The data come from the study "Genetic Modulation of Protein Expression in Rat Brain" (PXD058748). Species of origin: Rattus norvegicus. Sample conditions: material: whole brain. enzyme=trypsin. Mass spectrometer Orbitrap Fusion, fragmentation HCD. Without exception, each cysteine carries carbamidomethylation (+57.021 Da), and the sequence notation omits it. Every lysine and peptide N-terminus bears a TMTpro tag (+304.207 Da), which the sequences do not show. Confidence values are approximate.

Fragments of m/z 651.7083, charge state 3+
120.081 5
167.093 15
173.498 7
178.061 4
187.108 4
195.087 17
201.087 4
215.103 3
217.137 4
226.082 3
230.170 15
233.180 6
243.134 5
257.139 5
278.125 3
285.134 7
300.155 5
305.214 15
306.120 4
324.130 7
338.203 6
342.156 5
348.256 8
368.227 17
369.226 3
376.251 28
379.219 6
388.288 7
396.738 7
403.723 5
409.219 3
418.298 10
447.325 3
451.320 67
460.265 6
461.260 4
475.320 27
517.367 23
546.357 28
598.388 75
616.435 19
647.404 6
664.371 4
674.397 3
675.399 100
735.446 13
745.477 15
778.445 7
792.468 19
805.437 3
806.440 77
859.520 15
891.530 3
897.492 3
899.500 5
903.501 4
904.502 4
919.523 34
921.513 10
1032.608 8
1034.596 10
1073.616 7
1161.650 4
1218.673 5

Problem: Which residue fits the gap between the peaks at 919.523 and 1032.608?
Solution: A difference of 113.085 is observed; it matches leucine or isoleucine (L/I), residue mass 113.084.

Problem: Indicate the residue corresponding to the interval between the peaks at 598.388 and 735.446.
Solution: gap=137.058; residue=histidine (H); residue mass=137.059

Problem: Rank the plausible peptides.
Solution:
1. AVAEMILEGHFK (99%)

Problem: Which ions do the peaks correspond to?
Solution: b4 = 675.399; b5 = 806.440; y2 = 598.388; y1 = 451.320; b6 = 919.523; b3 = 546.357; b1 = 376.251; b2 = 475.320; y4 = 792.468; y3++ = 368.227; int GH = 195.087; tag ion = 305.214; int GH-CO = 167.093; y3 = 735.446; y6 = 1034.596; y5 = 921.513; a1 = 348.256; b7 = 1032.608; a5 = 778.445; int EGH = 324.130; y4++ = 396.738; int HF = 285.134; a4 = 647.404; b9 = 1218.673; int HF-CO = 257.139; int VAE = 300.155; int GHF = 342.156; imm(F) = 120.081; int LE = 243.134; b8 = 1161.650; int EGH-H2O = 306.120; y5-H2O iso1 = 904.502; int AE = 201.087; y5-H2O = 903.501; y5++ = 461.260; a6 = 891.530; a2 = 447.325

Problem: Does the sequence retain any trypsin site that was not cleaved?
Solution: There are none.

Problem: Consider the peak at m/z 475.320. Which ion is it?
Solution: You are looking at b2 at m/z 475.320, which corresponds to the first 2 residues (AV), charge 1+.